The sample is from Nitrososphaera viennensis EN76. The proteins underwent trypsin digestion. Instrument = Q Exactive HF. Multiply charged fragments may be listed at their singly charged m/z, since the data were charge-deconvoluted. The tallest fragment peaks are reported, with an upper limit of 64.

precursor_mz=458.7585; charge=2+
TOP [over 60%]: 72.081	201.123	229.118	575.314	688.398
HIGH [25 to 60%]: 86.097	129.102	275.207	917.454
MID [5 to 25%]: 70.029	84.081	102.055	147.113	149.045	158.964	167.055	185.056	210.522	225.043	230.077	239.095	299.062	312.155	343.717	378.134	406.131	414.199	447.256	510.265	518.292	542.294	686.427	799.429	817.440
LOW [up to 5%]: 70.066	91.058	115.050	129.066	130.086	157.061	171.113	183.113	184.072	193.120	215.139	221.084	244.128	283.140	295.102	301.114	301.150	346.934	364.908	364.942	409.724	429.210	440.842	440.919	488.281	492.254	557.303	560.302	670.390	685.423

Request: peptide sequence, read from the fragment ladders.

At charge 2+, a precursor m/z of 458.7585 gives a neutral mass of 915.502 Da.

y series, C-terminal residue first, counted from water plus a proton (19.018):
y1 147.113: +128.095 = K
y2 275.207: +128.094 = K
y4 447.256: +172.049 = a gap that could be D + G
y5 518.292: +71.036 = A
y6 575.314: +57.022 = G
y7 688.398: +113.084 = L/I
y8 817.440: +129.042 = E
The last y ion falls 99.07 short of MH+, which corresponds to V

Putting the steps together: VELGA<172.049>KK. This is not a full sequence. Mass does not tell L from I, so L stands for either.

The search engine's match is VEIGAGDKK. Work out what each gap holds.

GD accounts for the 172.049 gap (calc. 172.048).
Peptide mass: 915.503 Da (calculated).

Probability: 0.99
Annotation:
y7	688.40
immonium V	72.08
b2	229.12
a2	201.12
y6	575.31
immonium L/I	86.10
y2	275.21
y1-H2O	129.10
y8	817.44
y8-H2O	799.43
immonium K-NH3	84.08
y5	518.29
y1	147.11
immonium E	102.06
y4	447.26
internal GAGD	301.11
y7-H2O	670.39
internal GA	129.07
internal GDK	301.15
y6-H2O	557.30
internal DK	244.13
internal IG	171.11
y1-NH3	130.09